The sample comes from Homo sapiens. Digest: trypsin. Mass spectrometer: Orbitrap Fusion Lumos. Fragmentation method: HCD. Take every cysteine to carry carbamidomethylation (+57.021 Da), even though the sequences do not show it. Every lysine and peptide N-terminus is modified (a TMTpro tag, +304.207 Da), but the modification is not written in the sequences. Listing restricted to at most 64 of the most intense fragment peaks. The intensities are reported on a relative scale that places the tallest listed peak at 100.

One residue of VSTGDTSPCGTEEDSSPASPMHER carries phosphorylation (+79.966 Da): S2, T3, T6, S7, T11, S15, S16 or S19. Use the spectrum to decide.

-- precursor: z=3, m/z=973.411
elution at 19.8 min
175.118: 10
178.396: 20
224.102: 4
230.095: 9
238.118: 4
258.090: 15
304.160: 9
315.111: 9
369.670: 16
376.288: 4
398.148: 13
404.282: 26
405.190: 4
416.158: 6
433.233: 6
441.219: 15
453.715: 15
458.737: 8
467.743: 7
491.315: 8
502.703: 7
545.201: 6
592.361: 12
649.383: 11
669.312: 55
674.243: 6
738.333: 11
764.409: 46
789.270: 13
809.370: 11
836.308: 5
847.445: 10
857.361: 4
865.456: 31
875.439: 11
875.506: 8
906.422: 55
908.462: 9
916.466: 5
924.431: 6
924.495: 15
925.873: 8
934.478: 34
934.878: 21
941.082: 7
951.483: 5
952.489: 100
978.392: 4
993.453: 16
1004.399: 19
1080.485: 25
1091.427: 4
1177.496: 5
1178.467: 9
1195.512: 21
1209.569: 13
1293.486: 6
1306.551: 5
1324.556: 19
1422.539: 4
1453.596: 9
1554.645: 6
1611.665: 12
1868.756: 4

S19 carries the modification: VSTGDTSPCGTEEDSSPAS[Phospho]PMHER. y8++ at 502.703, y6 at 836.308 and y8 at 1004.399: consistent with S19, not with S16. Supporting ion data: y8++ at 502.703, y6 at 836.308 and y8 at 1004.399. Fit: S19, not S15. The ion evidence from y8++ at 502.703, y8 at 1004.399 and y10 at 1178.467 matches a modified S19 and not a modification on T11.

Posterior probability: 99%
Interpreted peaks: [(175.118, "y1"), (230.095, "internal-PC-CO"), (258.090, "internal-PC"), (304.160, "y2"), (315.111, "internal-PCG"), (369.670, "y6-H3PO4++"), (376.288, "a1"), (398.148, "internal-MHE"), (404.282, "b1"), (405.190, "y7-H3PO4++"), (416.158, "internal-PCGT"), (441.219, "y3"), (453.715, "y8-H3PO4++"), (491.315, "b2"), (502.703, "y8++"), (545.201, "internal-PCGTE"), (592.361, "b3"), (649.383, "b4"), (669.312, "y5"), (674.243, "internal-PCGTEE"), (738.333, "y6-H3PO4"), (764.409, "b5"), (809.370, "y7-H3PO4"), (836.308, "y6"), (847.445, "b6-H2O"), (865.456, "b6"), (906.422, "y8-H3PO4"), (924.495, "a7"), (934.478, "b7-H2O"), (934.878, "y17-H3PO4++"), (952.489, "b7"), (978.392, "y18-H3PO4++"), (993.453, "y9-H3PO4"), (1004.399, "y8"), (1080.485, "y10-H3PO4"), (1091.427, "y9"), (1178.467, "y10"), (1195.512, "y11-H3PO4"), (1209.569, "b9"), (1293.486, "y11"), (1324.556, "y12-H3PO4"), (1422.539, "y12"), (1453.596, "y13-H3PO4"), (1554.645, "y14-H3PO4"), (1611.665, "y15-H3PO4"), (1868.756, "y17-H3PO4")]